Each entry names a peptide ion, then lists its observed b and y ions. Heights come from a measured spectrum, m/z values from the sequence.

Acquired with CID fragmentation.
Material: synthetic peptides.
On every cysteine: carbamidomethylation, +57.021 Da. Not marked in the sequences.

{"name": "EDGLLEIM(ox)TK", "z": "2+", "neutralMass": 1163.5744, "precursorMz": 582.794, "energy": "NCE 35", "mass_to_charge": [245.077,248.160,302.098,375.707,395.196,415.182,432.249,460.760,508.280,518.273,528.266,637.323,657.309,750.407,770.393,863.491,917.428,920.512,1018.476,1035.539], "I": [0.02,0.06,0.05,0.01,0.25,0.12,0.02,0.03,0.63,0.01,0.13,1.00,0.09,0.91,0.05,0.02,0.04,0.09,0.02,0.01], "annotation": ["b2","y2","b3","y6^2+","y3","b4","y7^2+","y8^2+","y4","y9^2+","b5","y5","b6","y6","b7","y7","b8","y8","b9","y9"]}

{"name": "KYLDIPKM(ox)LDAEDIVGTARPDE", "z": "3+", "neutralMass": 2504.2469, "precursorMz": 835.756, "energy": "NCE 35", "mass_to_charge": [263.087,292.166,294.143,317.184,360.140,373.177,405.250,422.712,429.758,479.254,503.276,516.241,520.277,587.278,601.288,617.331,633.361,688.326,694.320,717.371,730.413,745.348,750.862,774.884,824.380,844.416,858.508,880.961,888.428,909.471,936.954,957.500,959.995,993.496,995.514,1005.544,1051.010,1072.527,1073.564,1107.552,1118.628,1179.604,1189.083,1201.570,1233.655,1272.607,1304.692,1387.634,1433.734,1500.718,1647.753], "I": [0.01,0.02,0.01,0.01,0.10,0.01,0.05,0.01,0.01,0.01,0.05,0.10,0.10,0.14,0.07,0.15,0.38,0.29,0.06,0.18,0.14,1.00,0.08,0.20,0.29,0.44,0.11,0.69,0.08,0.19,0.10,0.19,0.20,0.17,0.15,0.04,0.05,0.16,0.61,0.07,0.04,0.18,0.35,0.09,0.02,0.06,0.01,0.02,0.01,0.01,0.01], "annotation": ["y2","b2","y5^2+","b5^2+","y3","y7^2+","b3","y8^2+","b7^2+","y9^2+","b8^2+","y4","b4","y5","y11^2+","b10^2+","b5","y6","y13^2+","b12^2+","b6","y7","y14^2+","b13^2+","y15^2+","y8","b7","b15^2+","y16^2+","b16^2+","y17^2+","y9","b17^2+","y18^2+","b18^2+","b8","y19^2+","y10","b19^2+","y20^2+","b9","b21^2+","y21^2+","y11","b10","y12","b11","y13","b12","y14","y15"]}

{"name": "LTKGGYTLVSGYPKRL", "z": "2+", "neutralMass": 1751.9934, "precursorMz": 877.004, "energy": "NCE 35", "mass_to_charge": [288.203,343.234,400.255,416.298,457.277,460.272,467.274,513.351,516.814,539.301,620.340,669.359,676.414,677.380,705.891,721.388,733.406,733.436,769.938,811.457,820.462,820.468,834.472,919.536,933.540,1020.572,1032.620,1077.594,1133.668,1240.657,1296.731,1337.710,1353.753,1410.774,1465.805,1538.869,1639.917], "I": [0.02,0.01,0.04,0.01,0.02,0.01,0.01,0.28,0.01,0.01,0.13,0.01,0.08,0.05,0.10,0.07,0.18,0.18,0.64,0.22,1.00,1.00,0.07,0.25,0.14,0.07,0.17,0.02,0.25,0.21,0.07,0.01,0.09,0.29,0.02,0.02,0.01], "annotation": ["y2","b3","b4","y3","b5","y8^2+","b9^2+","y4","y9^2+","b11^2+","b6","b13^2+","y5","y12^2+","y13^2+","b7","b14^2+","y6","y14^2+","b15^2+","y15^2+","y7","b8","y8","b9","b10","y9","b11","y10","b12","y11","b13","y12","y13","b14","y14","y15"]}

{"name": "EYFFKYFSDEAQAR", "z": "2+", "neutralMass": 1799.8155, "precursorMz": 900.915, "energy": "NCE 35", "mass_to_charge": [293.113,374.215,388.680,440.182,445.252,462.215,513.242,556.758,574.294,587.250,607.794,614.271,678.793,681.328,689.321,714.311,715.345,776.353,778.341,878.408,923.422,1025.477,1086.485,1112.509,1214.580,1227.536,1356.578,1361.648,1427.615,1508.717,1555.674,1626.711], "I": [0.04,0.02,0.01,0.07,0.08,0.01,0.01,0.02,0.26,0.04,0.08,0.01,0.01,0.12,0.09,0.01,0.03,0.30,0.01,0.14,0.65,0.07,1.00,0.02,0.24,0.09,0.02,0.10,0.01,0.01,0.01,0.01], "annotation": ["b2","y3","y7^2+","b3","y4","y8^2+","b7^2+","b8^2+","y5","b4","y10^2+","b9^2+","b10^2+","y11^2+","y6","b11^2+","b5","y7","b12^2+","b6","y8","b7","y9","b8","y10","b9","b10","y11","b11","y12","b12","b13"]}

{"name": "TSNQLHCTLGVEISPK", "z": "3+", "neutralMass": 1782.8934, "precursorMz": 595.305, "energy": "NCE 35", "mass_to_charge": [189.087,244.166,287.166,303.130,331.198,336.700,341.169,365.211,421.185,421.753,431.188,444.282,471.709,528.251,544.273,552.292,556.761,573.324,606.296,620.821,670.817,672.393,677.363,681.331,727.359,729.414,741.393,770.875,798.414,819.401,841.362,842.498,942.410,943.546,1055.494,1103.577,1112.515,1211.584,1240.635,1340.626,1353.719,1453.710], "I": [0.03,0.04,0.01,0.01,0.07,0.03,0.01,0.01,0.01,0.04,0.04,0.12,0.09,0.39,0.03,0.05,0.07,0.27,0.05,0.18,0.07,0.14,0.23,0.03,0.07,0.95,0.11,0.06,1.00,0.01,0.01,0.31,0.06,0.04,0.03,0.02,0.03,0.01,0.01,0.01,0.01,0.01], "annotation": ["b2","y2","y5^2+","b3","y3","y6^2+","b6^2+","y7^2+","b7^2+","y8^2+","b4","y4","b8^2+","b9^2+","b5","y10^2+","b10^2+","y5","b11^2+","y11^2+","b12^2+","y6","y12^2+","b6","b13^2+","y7","y13^2+","b14^2+","y14^2+","b15^2+","b7","y8","b8","y9","b9","y10","b10","b11","y11","b12","y12","b13"]}

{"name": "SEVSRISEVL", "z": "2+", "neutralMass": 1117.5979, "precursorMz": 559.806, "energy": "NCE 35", "mass_to_charge": [217.082,231.170,280.145,316.150,360.213,380.203,402.235,403.182,444.725,447.245,451.769,494.259,516.290,559.283,560.329,672.367,716.430,759.400,803.462,888.442,902.531,987.511], "I": [0.08,0.12,0.01,0.06,0.05,0.01,0.02,0.01,0.12,0.08,0.04,1.00,0.05,0.01,0.01,0.10,0.01,0.11,0.07,0.39,0.09,0.18], "annotation": ["b2","y2","b5^2+","b3","y3","b7^2+","y7^2+","b4","b8^2+","y4","y8^2+","b9^2+","y9^2+","b5","y5","b6","y6","b7","y7","b8","y8","b9"]}

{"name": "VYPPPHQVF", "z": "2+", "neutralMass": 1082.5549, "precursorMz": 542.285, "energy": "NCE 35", "mass_to_charge": [166.086,263.139,265.155,346.182,360.192,393.213,410.211,411.219,457.245,459.745,492.751,530.272,554.297,627.325,691.356,724.378,819.415,821.430,918.483,984.494], "I": [0.01,0.09,0.01,0.01,0.01,0.01,0.01,1.00,0.01,0.09,0.01,0.01,0.01,0.01,0.01,0.02,0.01,0.27,0.01,0.01], "annotation": ["y1","b2","y2","b6^2+","b3","y3","b7^2+","y7^2+","b4","b8^2+","y8^2+","y4","b5","y5","b6","y6","b7","y7","b8","y8"]}

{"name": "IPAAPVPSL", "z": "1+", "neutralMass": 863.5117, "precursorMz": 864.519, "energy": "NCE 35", "mass_to_charge": [282.181,316.187,353.218,415.255,450.271,512.308,549.340,583.345,646.392,654.382,733.424,751.435], "I": [0.01,0.36,0.08,0.01,0.07,0.30,1.00,0.12,0.05,0.02,0.14,0.12], "annotation": ["b3","y3","b4","y4","b5","y5","b6","y6","b7","y7","b8","y8"]}

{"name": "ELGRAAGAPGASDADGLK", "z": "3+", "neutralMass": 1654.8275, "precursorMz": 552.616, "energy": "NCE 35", "mass_to_charge": [159.113,216.626,228.632,243.134,260.197,300.155,317.218,328.180,353.174,363.698,388.693,412.225,417.204,432.245,440.735,456.257,465.730,476.254,501.249,503.282,519.770,527.294,529.759,565.278,577.283,598.331,600.796,618.309,655.352,670.315,678.847,698.826,705.341,707.358,726.389,755.368,763.900,776.378,823.442,833.400,880.464,930.453,951.501,1001.490,1058.511], "I": [0.01,0.01,0.01,0.01,0.01,0.01,0.01,0.01,0.01,0.03,0.01,0.02,0.01,0.04,0.02,0.01,1.00,0.06,0.02,0.01,0.02,0.01,0.01,0.01,0.01,0.01,0.01,0.03,0.01,0.01,0.01,0.01,0.09,0.04,0.14,0.01,0.01,0.02,0.01,0.04,0.01,0.08,0.01,0.01,0.01], "annotation": ["y3^2+","y4^2+","b4^2+","b2","y2","b3","y3","b7^2+","y7^2+","b8^2+","y8^2+","b9^2+","y9^2+","y4","b10^2+","b4","y10^2+","b11^2+","y11^2+","y5","b12^2+","b5","y12^2+","y13^2+","b13^2+","b6","y14^2+","y6","b7","b15^2+","y15^2+","b16^2+","y7","y16^2+","b8","b17^2+","y17^2+","y8","b9","y9","b10","y10","b11","y11","y12"]}

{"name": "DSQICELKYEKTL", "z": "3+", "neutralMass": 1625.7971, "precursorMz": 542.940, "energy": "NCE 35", "mass_to_charge": [181.126,203.066,233.150,245.647,327.179,331.125,361.245,444.209,487.734,490.287,512.290,569.266,592.305,604.240,633.787,653.350,697.835,712.876,733.282,748.359,756.392,781.445,846.366,894.529,974.461,1023.572,1137.525,1183.603,1266.567,1296.687,1394.662], "I": [0.01,0.08,0.03,0.01,0.03,0.10,0.02,0.12,0.04,0.06,0.11,0.03,1.00,0.03,0.01,0.21,0.02,0.81,0.02,0.05,0.03,0.01,0.07,0.01,0.01,0.01,0.01,0.01,0.01,0.01,0.01], "annotation": ["y3^2+","b2","y2","y4^2+","y5^2+","b3","y3","b4","b8^2+","y4","y8^2+","b9^2+","y9^2+","b5","b10^2+","y5","b11^2+","y11^2+","b6","b12^2+","y12^2+","y6","b7","y7","b8","y8","b9","y9","b10","y10","b11"]}

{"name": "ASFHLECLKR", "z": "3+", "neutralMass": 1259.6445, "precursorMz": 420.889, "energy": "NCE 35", "mass_to_charge": [152.111,159.076,175.119,208.653,222.106,278.648,288.668,303.214,306.145,343.169,353.189,409.731,416.298,443.204,478.261,479.726,543.774,551.795,556.288,576.329,595.311,685.330,705.371,818.455,845.361,955.514,958.445], "I": [0.01,0.06,0.06,0.01,0.01,0.01,0.17,0.04,0.01,0.02,0.06,0.43,0.03,0.06,0.61,0.01,0.02,1.00,0.05,0.06,0.46,0.05,0.05,0.06,0.01,0.01,0.01], "annotation": ["y2^2+","b2","y1","y3^2+","b4^2+","b5^2+","y4^2+","y2","b3","b6^2+","y5^2+","y6^2+","y3","b4","y7^2+","b8^2+","b9^2+","y8^2+","b5","y4","y9^2+","b6","y5","y6","b7","y7","b8"]}